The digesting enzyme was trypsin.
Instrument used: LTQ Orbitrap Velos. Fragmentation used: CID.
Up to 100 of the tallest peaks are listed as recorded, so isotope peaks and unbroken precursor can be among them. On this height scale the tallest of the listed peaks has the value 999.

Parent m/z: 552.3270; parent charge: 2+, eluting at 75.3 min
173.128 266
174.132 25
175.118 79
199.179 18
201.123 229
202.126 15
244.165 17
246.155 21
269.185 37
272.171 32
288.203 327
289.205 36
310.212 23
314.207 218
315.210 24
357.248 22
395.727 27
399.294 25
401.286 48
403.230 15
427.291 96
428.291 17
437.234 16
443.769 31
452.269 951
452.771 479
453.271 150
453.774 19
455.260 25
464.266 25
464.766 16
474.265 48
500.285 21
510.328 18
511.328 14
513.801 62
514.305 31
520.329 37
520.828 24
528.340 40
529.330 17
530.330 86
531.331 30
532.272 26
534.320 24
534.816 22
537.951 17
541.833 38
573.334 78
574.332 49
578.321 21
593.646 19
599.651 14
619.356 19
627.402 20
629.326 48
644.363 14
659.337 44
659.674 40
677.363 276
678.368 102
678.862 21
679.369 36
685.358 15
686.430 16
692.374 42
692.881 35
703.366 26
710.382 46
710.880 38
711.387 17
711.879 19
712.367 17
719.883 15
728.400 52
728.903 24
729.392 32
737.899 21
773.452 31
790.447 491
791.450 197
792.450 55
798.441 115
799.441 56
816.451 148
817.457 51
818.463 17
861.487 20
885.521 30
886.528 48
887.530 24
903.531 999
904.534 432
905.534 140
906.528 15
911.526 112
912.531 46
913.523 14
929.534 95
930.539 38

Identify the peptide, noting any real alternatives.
{"TVIIM(ox)ELIR": 0.99}

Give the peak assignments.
{"175.12": "y1 +R", "288.20": "y2 +I", "401.29": "y3 +L", "530.33": "y4 +E", "677.36": "y5 +M(ox)", "790.45": "y6 +I", "395.73": "y6²⁺", "903.53": "y7 +I", "452.27": "y7²⁺", "201.12": "b2 +TV", "314.21": "b3 +I", "427.29": "b4 +I", "703.37": "b6 +M(ox)E", "816.45": "b7 +L", "929.53": "b8 +I", "885.52": "y7-H2O", "510.33": "b5-CH4SO", "685.36": "b6-H2O", "798.44": "b7-H2O", "911.53": "b8-H2O", "173.13": "a2", "399.29": "a4", "520.33": "parent-CH4SO²⁺", "174.13": "a2 isotope", "202.13": "b2 isotope", "289.21": "y2 isotope", "315.21": "b3 isotope", "428.29": "b4 isotope", "452.77": "y7²⁺ isotope", "453.27": "y7²⁺ 2nd isotope", "453.77": "y7²⁺ 3rd isotope", "520.83": "parent-CH4SO²⁺ isotope", "531.33": "y4 isotope", "678.37": "y5 isotope", "679.37": "y5 2nd isotope", "791.45": "y6 isotope", "792.45": "y6 2nd isotope", "799.44": "b7-H2O isotope", "817.46": "b7 isotope", "818.46": "b7 2nd isotope", "904.53": "y7 isotope", "905.53": "y7 2nd isotope", "912.53": "b8-H2O isotope", "930.54": "b8 isotope"}

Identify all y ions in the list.
y1, y2, y3, y4, y5, y6 and y7.

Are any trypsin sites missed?
Missed sites: 0.